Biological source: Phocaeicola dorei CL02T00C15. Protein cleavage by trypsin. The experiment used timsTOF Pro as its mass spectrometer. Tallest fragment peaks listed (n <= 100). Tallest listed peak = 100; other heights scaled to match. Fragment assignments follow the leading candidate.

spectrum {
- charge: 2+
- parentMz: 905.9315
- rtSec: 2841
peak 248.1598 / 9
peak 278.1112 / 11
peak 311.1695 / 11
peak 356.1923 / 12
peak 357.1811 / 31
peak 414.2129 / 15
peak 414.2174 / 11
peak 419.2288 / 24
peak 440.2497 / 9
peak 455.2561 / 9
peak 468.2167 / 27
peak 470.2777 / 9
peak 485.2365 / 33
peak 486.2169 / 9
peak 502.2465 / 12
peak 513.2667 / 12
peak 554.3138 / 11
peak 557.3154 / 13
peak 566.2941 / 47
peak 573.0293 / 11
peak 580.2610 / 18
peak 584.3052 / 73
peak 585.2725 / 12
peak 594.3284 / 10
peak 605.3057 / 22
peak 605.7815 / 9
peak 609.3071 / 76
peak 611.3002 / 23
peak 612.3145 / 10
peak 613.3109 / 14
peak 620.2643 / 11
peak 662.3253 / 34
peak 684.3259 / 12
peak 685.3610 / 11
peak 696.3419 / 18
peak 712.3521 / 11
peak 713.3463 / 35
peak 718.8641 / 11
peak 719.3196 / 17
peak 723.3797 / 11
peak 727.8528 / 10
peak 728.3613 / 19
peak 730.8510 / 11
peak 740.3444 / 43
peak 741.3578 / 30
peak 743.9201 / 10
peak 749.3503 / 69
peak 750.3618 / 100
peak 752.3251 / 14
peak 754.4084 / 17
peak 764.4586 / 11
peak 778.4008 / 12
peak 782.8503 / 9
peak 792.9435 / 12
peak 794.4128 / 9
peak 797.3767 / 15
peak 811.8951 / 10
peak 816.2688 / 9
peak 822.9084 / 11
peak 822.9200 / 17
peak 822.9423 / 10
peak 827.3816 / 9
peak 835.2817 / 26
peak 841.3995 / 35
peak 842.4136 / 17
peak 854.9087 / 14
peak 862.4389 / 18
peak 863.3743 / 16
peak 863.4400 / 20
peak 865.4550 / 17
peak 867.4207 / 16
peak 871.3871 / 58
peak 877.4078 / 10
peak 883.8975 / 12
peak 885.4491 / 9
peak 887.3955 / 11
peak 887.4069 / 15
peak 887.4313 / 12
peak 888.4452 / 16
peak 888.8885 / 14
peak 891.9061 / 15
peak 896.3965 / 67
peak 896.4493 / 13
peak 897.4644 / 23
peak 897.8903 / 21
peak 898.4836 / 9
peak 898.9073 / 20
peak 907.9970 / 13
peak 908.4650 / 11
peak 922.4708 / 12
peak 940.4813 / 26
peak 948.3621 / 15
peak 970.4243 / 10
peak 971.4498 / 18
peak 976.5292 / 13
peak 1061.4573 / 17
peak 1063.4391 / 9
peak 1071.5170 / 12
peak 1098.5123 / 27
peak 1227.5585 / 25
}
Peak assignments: 356.19 GGIQ internal; 357.18 b4; 485.24 b5; 566.29 b6-H2O; 584.31 b6; 609.31 y5; 713.35 b7; 727.85 y13++; 740.34 y6; 841.40 b9; 871.39 y7; 922.47 b10-H2O; 940.48 b10; 1071.52 b11; 1098.51 y10; 1227.56 y11
Top candidate: EGGIQVEGAVMMPAYMK [near certain]
Mods: none; Theoretical neutral mass: 1809.8463 Da; Precursor error: +1.2 ppm; Measured neutral mass: 1809.848 Da